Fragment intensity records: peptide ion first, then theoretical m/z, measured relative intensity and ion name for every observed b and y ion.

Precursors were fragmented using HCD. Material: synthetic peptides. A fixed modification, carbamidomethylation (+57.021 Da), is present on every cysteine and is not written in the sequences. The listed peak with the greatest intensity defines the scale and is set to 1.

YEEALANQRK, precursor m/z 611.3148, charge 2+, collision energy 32
147.113(0.027) "y1"
293.113(0.771) "b2"
303.214(0.027) "y2"
365.222(0.068) "y6^2"
400.741(0.149) "y7^2"
422.156(0.338) "b3"
431.272(0.095) "y3"
465.262(0.270) "y8^2"
493.193(0.230) "b4"
529.783(0.284) "y9^2"
545.315(0.311) "y4"
606.277(0.041) "b5"
616.353(0.959) "y5"
729.437(0.662) "y6"
800.474(0.608) "y7"
929.516(1.000) "y8"
1058.559(0.162) "y9"

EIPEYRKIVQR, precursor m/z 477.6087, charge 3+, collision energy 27
175.119(0.010) "y1"
243.134(0.050) "b2"
402.246(0.020) "y3"
481.798(0.100) "y7^2"
546.320(0.070) "y8^2"
594.846(1.000) "y9^2"

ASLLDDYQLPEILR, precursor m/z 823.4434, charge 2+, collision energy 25
159.076(0.010) "b2"
175.119(0.060) "y1"
272.160(0.270) "b3"
288.203(0.090) "y2"
385.245(0.130) "b4"
401.287(0.040) "y3"
500.271(0.070) "b5"
530.330(0.030) "y4"
615.298(0.070) "b6"
627.382(1.000) "y5"
687.867(0.060) "y11^2"
740.466(0.380) "y6"
744.409(0.060) "y12^2"
778.362(0.060) "b7"
868.525(0.290) "y7"
906.420(0.090) "b8"
1019.504(0.150) "b9"
1031.588(0.170) "y8"
1146.615(0.190) "y9"
1245.600(0.010) "b11"
1261.642(0.440) "y10"
1358.684(0.010) "b12"
1374.726(0.120) "y11"

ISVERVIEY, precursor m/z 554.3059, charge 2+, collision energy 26
182.081(0.540) "y1"
201.123(0.390) "b2"
311.124(0.190) "y2"
342.706(0.060) "b6^2"
399.248(0.050) "b7^2"
424.208(0.040) "y3"
429.234(0.020) "b4"
454.248(0.060) "y7^2"
463.769(0.230) "b8^2"
497.764(0.010) "y8^2"
585.336(0.070) "b5"
679.377(0.100) "y5"
684.404(0.290) "b6"
797.488(0.890) "b7"
808.420(0.360) "y6"
907.488(0.850) "y7"
926.531(0.760) "b8"
994.520(1.000) "y8"

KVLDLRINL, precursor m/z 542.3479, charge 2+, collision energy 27
228.171(0.120) "b2"
246.145(0.020) "y2"
341.255(0.040) "b3"
419.779(0.010) "b7^2"
456.282(0.100) "b4"
476.801(0.050) "b8^2"
515.330(0.050) "y4"
569.366(0.010) "b5"
628.414(0.420) "y5"
725.467(0.020) "b6"
743.441(0.280) "y6"
838.551(0.020) "b7"
856.525(1.000) "y7"
955.594(0.480) "y8"

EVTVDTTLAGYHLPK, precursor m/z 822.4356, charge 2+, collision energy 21
229.118(0.118) "b2"
244.166(0.735) "y2"
330.166(0.177) "b3"
357.250(0.265) "y3"
393.219(0.029) "y7^2"
429.234(0.088) "b4"
494.309(0.147) "y4"
544.261(0.147) "b5"
550.809(0.059) "y10^2"
608.322(0.059) "y11^2"
645.309(0.088) "b6"
657.372(0.088) "y5"
657.856(0.265) "y12^2"
708.380(1.000) "y13^2"
714.393(0.500) "y6"
746.357(0.059) "b7"
757.914(0.059) "y14^2"
785.430(0.588) "y7"
859.441(0.088) "b8"
898.515(0.294) "y8"
930.478(0.088) "b9"
999.562(0.265) "y9"
1100.610(0.265) "y10"
1215.637(0.588) "y11"
1287.622(0.177) "b12"
1314.705(0.177) "y12"
1400.706(0.559) "b13"
1415.753(0.147) "y13"

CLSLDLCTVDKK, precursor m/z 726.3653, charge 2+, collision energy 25
147.113(0.140) "y1"
274.122(0.530) "b2"
275.208(0.370) "y2"
361.154(0.360) "b3"
390.235(0.140) "y3"
474.238(0.030) "b4"
489.303(0.030) "y4"
589.265(0.180) "b5"
589.808(0.260) "y10^2"
590.351(0.070) "y5"
646.350(0.090) "y11^2"
702.349(0.050) "b6"
750.381(0.220) "y6"
862.380(0.020) "b7"
863.466(0.310) "y7"
978.492(0.420) "y8"
1062.496(0.040) "b9"
1091.577(0.280) "y9"
1177.523(0.160) "b10"
1178.609(1.000) "y10"
1305.618(0.040) "b11"

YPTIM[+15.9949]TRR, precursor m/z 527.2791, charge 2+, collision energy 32
175.119(1.000) "y1"
261.123(0.206) "b2"
331.220(0.059) "y2"
362.171(0.221) "b3"
397.221(0.088) "y6^2"
432.268(0.118) "y3"
445.747(0.926) "y7^2"
475.255(0.044) "b4"
579.303(0.088) "y4"
692.387(0.044) "y5"
793.435(0.147) "y6"
879.439(0.132) "b7"
890.488(0.044) "y7"

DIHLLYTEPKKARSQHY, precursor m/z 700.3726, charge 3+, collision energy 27
182.081(0.090) "y1"
229.118(0.026) "b2"
319.140(0.103) "y2"
366.177(1.000) "b3"
445.236(0.051) "y7^2"
479.261(0.397) "b4"
509.283(0.013) "y8^2"
534.231(0.026) "y4"
557.809(0.666) "y9^2"
592.345(0.205) "b5"
622.331(0.051) "y10^2"
672.855(0.192) "y11^2"
690.332(0.026) "y5"
754.386(0.513) "y12^2"
755.409(0.192) "b6"
761.369(0.103) "y6"
810.928(0.910) "y13^2"
856.456(0.026) "b7"
867.470(0.795) "y14^2"
889.464(0.115) "y7"
890.989(0.026) "b15^2"
936.000(0.218) "y15^2"
959.518(0.026) "b16^2"
985.499(0.038) "b8"
1017.559(0.026) "y8"
1114.612(0.115) "y9"

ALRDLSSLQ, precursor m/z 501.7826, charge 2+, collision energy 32
147.076(1.000) "y1"
185.128(0.040) "b2"
260.160(0.130) "y2"
341.230(0.030) "b3"
456.257(0.070) "b4"
569.341(0.080) "b5"
656.373(0.130) "b6"
743.405(0.670) "b7"
818.437(0.030) "y7"
856.489(0.440) "b8"

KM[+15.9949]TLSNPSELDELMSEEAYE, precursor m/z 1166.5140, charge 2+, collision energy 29
148.060(0.160) "y1"
276.138(0.090) "b2"
311.124(1.000) "y2"
377.185(0.080) "b3"
382.161(0.130) "y3"
490.269(0.250) "b4"
511.203(0.110) "y4"
559.282(0.080) "b10^2"
577.301(0.330) "b5"
616.795(0.200) "b11^2"
681.316(0.660) "b12^2"
691.344(0.820) "b6"
727.278(0.110) "y6"
737.858(0.580) "b13^2"
803.379(0.240) "b14^2"
846.895(0.110) "b15^2"
875.429(0.090) "b8"
911.416(0.190) "b16^2"
975.937(0.400) "b17^2"
1004.472(0.410) "b9"
1011.456(0.290) "b18^2"
1117.556(0.320) "b10"
1232.583(0.160) "b11"
1361.625(0.210) "b12"
1474.709(0.220) "b13"

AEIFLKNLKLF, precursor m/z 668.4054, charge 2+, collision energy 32
166.086(0.170) "y1"
201.087(1.000) "b2"
279.170(0.430) "y2"
314.171(0.680) "b3"
381.747(0.030) "y6^2"
407.265(0.170) "y3"
438.289(0.050) "y7^2"
461.239(0.300) "b4"
511.823(0.130) "y8^2"
520.349(0.050) "y4"
568.366(0.200) "y9^2"
574.324(0.150) "b5"
585.866(0.390) "b10^2"
632.887(0.030) "y10^2"
634.392(0.100) "y5"
702.419(0.050) "b6"
762.487(0.320) "y6"
816.461(0.200) "b7"
875.571(0.260) "y7"
929.545(0.390) "b8"
1022.640(0.340) "y8"
1057.641(0.110) "b9"
1135.724(0.100) "y9"
1170.724(0.010) "b10"

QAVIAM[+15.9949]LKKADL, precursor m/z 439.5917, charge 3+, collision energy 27
132.102(0.070) "y1"
200.103(0.050) "b2"
247.129(0.040) "y2"
299.171(0.020) "b3"
344.224(0.010) "y6^2"
412.255(0.500) "b4"
417.741(0.120) "y7^2"
446.261(0.050) "y4"
453.260(1.000) "y8^2"
509.802(0.840) "y9^2"
535.823(0.010) "b10^2"
559.336(0.300) "y10^2"
574.356(0.050) "y5"
593.337(0.090) "b11^2"
594.855(0.070) "y11^2"
687.440(0.050) "y6"
834.475(0.020) "y7"
905.512(0.040) "y8"

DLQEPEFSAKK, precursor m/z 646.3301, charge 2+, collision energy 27
147.113(0.050) "y1"
229.118(0.210) "b2"
275.208(0.030) "y2"
346.245(0.020) "y3"
357.177(0.260) "b3"
403.724(0.050) "y7^2"
433.277(0.050) "y4"
486.219(0.180) "b4"
532.275(0.190) "y9^2"
580.345(0.060) "y5"
588.817(0.110) "y10^2"
709.388(0.030) "y6"
806.441(1.000) "y7"
935.483(0.390) "y8"
1063.542(0.140) "y9"